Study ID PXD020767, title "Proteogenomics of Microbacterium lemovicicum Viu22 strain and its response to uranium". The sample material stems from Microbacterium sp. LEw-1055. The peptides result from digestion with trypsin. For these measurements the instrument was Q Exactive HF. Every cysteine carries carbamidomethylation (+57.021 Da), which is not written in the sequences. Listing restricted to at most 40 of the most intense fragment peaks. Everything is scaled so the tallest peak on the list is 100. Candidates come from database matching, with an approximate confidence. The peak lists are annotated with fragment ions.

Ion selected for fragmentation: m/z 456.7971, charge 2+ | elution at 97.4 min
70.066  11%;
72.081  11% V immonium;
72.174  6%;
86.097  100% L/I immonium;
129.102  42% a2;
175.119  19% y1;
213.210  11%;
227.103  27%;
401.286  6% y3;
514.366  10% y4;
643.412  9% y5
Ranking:
1. GVIELLLR	near certain
Mods: none
Molecular formula: C42H77N11O11
Precursor error: -0.8 ppm
Backbone bonds with an ion: 4 of 7
Neutral mass: 911.580 Da